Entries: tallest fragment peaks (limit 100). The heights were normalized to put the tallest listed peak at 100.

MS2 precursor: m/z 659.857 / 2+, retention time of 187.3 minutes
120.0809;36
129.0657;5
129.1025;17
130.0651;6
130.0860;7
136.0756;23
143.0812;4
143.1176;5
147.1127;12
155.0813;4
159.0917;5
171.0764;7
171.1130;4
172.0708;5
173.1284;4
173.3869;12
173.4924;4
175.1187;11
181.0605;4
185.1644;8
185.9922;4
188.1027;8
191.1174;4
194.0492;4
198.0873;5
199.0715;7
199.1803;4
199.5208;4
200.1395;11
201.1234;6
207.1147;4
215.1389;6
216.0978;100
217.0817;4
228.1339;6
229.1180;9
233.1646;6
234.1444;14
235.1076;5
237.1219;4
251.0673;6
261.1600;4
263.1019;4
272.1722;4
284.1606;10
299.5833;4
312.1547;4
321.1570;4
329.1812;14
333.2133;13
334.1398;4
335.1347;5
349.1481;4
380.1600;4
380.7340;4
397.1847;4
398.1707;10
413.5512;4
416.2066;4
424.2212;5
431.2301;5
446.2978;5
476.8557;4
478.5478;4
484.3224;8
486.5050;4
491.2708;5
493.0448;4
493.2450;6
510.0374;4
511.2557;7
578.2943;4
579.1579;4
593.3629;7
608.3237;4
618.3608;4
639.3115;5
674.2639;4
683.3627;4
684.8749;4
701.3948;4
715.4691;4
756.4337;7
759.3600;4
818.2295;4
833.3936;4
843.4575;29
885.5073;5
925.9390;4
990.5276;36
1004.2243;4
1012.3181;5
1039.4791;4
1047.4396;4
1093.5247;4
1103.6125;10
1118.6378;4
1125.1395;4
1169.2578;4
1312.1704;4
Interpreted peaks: 120.0809: imm. F | 129.1025: y1-H2O | 130.0860: y1-NH3 | 136.0756: imm. Y | 147.1127: y1 | 188.1027: a2 | 198.0873: b2-H2O | 199.0715: b2-NH3 | 200.1395: NI-CO internal | 207.1147: FS-CO internal | 216.0978: b2 | 228.1339: NI internal | 233.1646: IF-CO internal | 234.1444: y2 | 235.1076: FS internal | 261.1600: IF internal | 312.1547: b3-NH3 | 329.1812: b3 | 333.2133: y3 | 380.1600: FSY-H2O internal | 398.1707: FSY internal | 424.2212: YFL internal | 446.2978: y4 | 511.2557: IFSY internal | 593.3629: y5 | 756.4337: y6 | 843.4575: y7 | 990.5276: y8 | 1103.6125: y9
Assignment: TNIFSYFLVSK, 0.99
PTMs: none
Formula: C64H95N13O17
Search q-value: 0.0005

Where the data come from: Label-free metaproteomics of stool microbes from healthy volunteers and ulcerative colitis patients, run in parallel with 16S rRNA sequencing, to find proteins differing between the groups. A subset of samples was also enriched with a biotinylated fluorophosphonate probe to profile active serine hydrolases. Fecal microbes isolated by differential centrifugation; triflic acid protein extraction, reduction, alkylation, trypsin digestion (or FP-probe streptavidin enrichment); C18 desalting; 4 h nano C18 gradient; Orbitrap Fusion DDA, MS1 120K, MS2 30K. Recorded for this sample: organism: human gut microbiota; material: fecal microbes (stool). Digestion enzyme: trypsin. The peptide ions were fragmented by HCD; the mass spectrometer was Orbitrap Fusion.